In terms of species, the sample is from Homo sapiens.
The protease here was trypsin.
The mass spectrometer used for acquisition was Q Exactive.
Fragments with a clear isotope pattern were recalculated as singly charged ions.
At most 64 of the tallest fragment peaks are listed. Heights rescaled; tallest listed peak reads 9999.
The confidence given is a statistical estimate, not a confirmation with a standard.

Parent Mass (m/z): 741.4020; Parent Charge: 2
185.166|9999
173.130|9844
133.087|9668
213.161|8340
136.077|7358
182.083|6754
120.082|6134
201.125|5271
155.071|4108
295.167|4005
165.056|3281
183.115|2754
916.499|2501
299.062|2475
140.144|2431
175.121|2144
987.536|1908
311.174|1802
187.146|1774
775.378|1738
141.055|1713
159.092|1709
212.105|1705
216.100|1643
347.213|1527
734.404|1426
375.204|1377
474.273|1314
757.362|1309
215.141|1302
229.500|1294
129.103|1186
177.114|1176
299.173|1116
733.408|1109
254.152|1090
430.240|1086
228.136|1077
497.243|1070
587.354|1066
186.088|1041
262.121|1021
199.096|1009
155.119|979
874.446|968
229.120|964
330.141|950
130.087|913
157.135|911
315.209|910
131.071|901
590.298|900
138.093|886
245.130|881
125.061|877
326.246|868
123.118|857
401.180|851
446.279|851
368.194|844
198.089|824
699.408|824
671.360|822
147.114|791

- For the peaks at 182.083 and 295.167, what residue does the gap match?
  Observed difference: 113.084. Matching residue: leucine or isoleucine (L/I). Residue mass: 113.084.

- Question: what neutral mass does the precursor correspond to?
  (m/z − 1.00728) × 2 = 1480.789 Da.

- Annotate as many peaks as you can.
  182.083 y1, 295.167 y2, 213.161 b2, 326.246 b3, 587.354 b6, 916.499 b10, 987.536 b11, 185.166 a2, 186.088 internal-GGA, 228.136 internal-LGG, 262.121 internal-GGF, 299.173 internal-GGAL, 330.141 internal-SQGG, 375.204 internal-LGGF, 120.082 imm F, 136.077 imm Y

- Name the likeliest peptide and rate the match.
  IVLGGFSQGGALSLY - 99%

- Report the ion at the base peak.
  That peak, m/z 185.166, is a2: the first 2 residues (IV), charge 1+, minus CO.